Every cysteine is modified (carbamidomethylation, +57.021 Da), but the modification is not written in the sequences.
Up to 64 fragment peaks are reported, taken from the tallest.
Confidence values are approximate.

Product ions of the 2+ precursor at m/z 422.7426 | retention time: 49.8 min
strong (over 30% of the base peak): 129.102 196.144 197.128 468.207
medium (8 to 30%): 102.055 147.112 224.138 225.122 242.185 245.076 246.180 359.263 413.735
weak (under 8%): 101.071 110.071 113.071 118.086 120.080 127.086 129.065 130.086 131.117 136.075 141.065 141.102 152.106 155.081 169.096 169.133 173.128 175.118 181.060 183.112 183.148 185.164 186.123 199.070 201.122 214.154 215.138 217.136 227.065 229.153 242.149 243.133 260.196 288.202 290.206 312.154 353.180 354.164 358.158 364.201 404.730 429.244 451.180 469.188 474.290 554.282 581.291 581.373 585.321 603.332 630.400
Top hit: QLEDIKV
How sure: 0.99
Mods: none
Theoretical neutral mass: 843.4702 Da
Explained intensity: 38%
Cleavages seen: 5 of 6
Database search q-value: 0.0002
Source protein: Proteasome subunit beta (Bma-pbs-4, A0A1P6BL35)
Residues: 196-202
Taxon: Brugia malayi
Observed mass: 843.471 Da
Annotated peaks:
ion	m/z
a1	101.07
immonium E	102.06
y1	118.09
a2	214.15
b2-H2O	224.14
b2-NH3	225.12
y2-NH3	229.15
b2	242.15
y2	246.18
b3-H2O	353.18
b3-NH3	354.16
LED internal	358.16
y3	359.26
b6²⁺	364.20
precursor-H2O²⁺	413.74
b4-H2O	468.21
b4-NH3	469.19
y4	474.29
b5-H2O	581.29
y5-H2O	585.32
y5	603.33

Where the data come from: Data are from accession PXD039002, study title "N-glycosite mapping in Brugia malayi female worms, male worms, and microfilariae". Sample: Brugia malayi. Sample details: material: microfilariae; time: microfilariae; treatment: PNGase F deglycosylation in 18O water; extract: total tryptic peptides (no enrichment). The protease here was trypsin. Peptides were fragmented with HCD and the spectra were recorded on Q Exactive.